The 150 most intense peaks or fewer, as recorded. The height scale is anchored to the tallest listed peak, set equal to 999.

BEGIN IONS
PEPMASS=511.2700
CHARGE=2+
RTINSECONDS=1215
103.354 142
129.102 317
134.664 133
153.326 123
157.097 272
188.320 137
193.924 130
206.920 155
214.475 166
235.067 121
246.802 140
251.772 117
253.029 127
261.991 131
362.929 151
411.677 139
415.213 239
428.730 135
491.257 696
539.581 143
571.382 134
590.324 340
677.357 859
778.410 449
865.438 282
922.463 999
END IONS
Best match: VGSTSVQTSR (confident)
Molecular formula: C40H72N14O17
Theoretical neutral mass: 1020.5200 Da
Error: +5.3 ppm
Taxon: Homo sapiens
Order not shown by the fragments: Q7-R10
Ion assignments:
| m/z | ion |
|---|---|
| 922.46 | y9 |
| 677.36 | y6 |
| 491.26 | y4 |
| 778.41 | y7 |
| 590.32 | y5 |
| 129.10 | a2 |
| 865.44 | y8 |
| 157.10 | b2 |

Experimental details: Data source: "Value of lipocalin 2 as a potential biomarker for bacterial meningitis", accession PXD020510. The sample analysed here came from Homo sapiens. Sample conditions: material: cerebrospinal fluid. Enzymatic digestion was performed using trypsin. Data acquired on Q Exactive HF.